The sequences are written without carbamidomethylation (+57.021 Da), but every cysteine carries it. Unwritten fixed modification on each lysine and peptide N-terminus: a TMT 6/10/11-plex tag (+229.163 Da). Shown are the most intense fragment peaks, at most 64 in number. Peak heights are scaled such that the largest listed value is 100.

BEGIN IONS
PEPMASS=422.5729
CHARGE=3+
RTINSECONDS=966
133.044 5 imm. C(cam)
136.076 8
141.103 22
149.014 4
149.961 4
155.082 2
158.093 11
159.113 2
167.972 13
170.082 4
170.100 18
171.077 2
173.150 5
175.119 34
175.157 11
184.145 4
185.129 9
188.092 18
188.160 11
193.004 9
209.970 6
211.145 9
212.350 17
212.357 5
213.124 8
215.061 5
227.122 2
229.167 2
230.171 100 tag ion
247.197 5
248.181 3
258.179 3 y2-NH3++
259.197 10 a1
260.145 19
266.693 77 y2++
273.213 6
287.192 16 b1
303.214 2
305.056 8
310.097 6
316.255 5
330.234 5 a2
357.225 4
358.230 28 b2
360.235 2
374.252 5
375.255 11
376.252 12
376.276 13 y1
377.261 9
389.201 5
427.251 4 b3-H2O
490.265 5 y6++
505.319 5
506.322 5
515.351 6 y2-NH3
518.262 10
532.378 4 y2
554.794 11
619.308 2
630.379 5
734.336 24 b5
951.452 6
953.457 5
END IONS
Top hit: GASCERK
Confidence: 80%
Competing matches: anything else [20%]
Measured neutral mass: 1264.697 Da

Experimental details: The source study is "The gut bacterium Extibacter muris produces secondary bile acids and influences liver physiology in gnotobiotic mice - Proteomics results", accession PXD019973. Source organism: Mus musculus. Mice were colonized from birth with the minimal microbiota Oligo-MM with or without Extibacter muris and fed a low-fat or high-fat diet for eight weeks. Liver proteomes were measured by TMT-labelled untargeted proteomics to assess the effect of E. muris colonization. Sample conditions: material: liver. Digestion of the proteins employed trypsin. Mass spectrometer: Q Exactive HF.